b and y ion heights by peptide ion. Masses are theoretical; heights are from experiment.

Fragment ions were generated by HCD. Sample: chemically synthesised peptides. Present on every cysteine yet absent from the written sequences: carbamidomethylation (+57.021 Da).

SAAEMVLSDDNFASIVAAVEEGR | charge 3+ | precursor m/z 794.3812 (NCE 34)
159.076|11.3(b2) 175.119|17.4(y1) 181.095|3.9(y3(2+)) 230.114|13.6(b3) 232.140|18.0(y2) 359.156|17.2(b4) 361.183|21.9(y3) 490.197|14.9(b5)
490.226|21.1(y4) 589.265|11.7(b6) 589.294|19.4(y5) 660.331|59.3(y6) 702.349|9.4(b7) 731.368|100.0(y7) 789.381|3.5(b8) 830.437|78.2(y8)
943.521|13.2(y9) 1019.435|2.9(b10) 1030.553|41.5(y10) 1101.590|18.2(y11) 1133.478|8.2(b11) 1248.658|4.2(y12) 1280.546|3.7(b12)

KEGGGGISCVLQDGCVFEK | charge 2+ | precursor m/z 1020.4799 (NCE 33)
147.113|22.1(y1) 258.145|38.2(b2) 276.155|7.8(y2) 315.166|7.2(b3) 1354.613|100.0(y11) 1554.729|14.8(y13) 1611.750|38.9(y14)

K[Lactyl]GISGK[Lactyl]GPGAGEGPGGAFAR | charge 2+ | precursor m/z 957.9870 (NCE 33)
175.119|17.9(y1) 246.156|5.7(y2) 258.145|38.7(b2) 371.229|37.4(b3) 393.224|4.0(y3) 458.261|8.2(b4) 464.262|3.5(y4) 515.282|8.3(b5)
521.283|4.8(y5) 572.281|7.3(y13(2+)) 600.791|6.3(y14(2+)) 675.357|13.7(y7) 715.398|3.2(b6) 732.379|35.2(y8) 772.420|4.4(b7) 861.421|4.6(y9)
918.443|38.6(y10) 989.480|11.0(y11) 997.531|2.3(b10) 1046.501|6.8(y12) 1143.554|63.8(y13) 1200.576|100.0(y14) 1400.692|14.0(y15) 1457.713|27.8(y16)
1544.745|32.5(y17) 1714.851|4.1(y19)

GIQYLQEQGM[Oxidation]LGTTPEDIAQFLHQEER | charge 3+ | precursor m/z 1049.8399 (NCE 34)
171.113|29.2(b2) 175.119|39.4(y1) 299.171|100.0(b3) 304.162|27.2(y2) 433.204|18.3(y3) 462.235|38.3(b4) 561.263|30.8(y4) 575.319|8.2(b5)
698.322|69.6(y5) 757.865|8.0(y12(2+)) 806.392|25.9(y13(2+)) 811.406|40.3(y6) 856.916|10.2(y14(2+)) 907.439|11.6(y15(2+)) 935.950|8.0(y16(2+)) 958.474|36.4(y7)
960.479|7.8(b8) 1086.533|28.2(y8) 1094.521|14.1(y19(2+)) 1157.570|60.4(y9) 1158.550|33.5(y20(2+)) 1270.654|24.9(y10) 1385.681|14.0(y11) 1611.776|80.9(y13)
1712.824|13.4(y14) 1813.871|7.0(y15) 1870.893|12.0(y16)

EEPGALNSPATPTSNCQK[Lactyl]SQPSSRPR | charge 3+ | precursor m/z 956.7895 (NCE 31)
175.119|11.6(y1) 259.092|5.9(b2) 484.204|3.2(b5) 597.288|3.8(b6) 699.390|1.2(y6) 701.846|2.1(y11(2+)) 711.331|1.9(b7) 798.363|0.5(b8)
914.480|100.0(y8)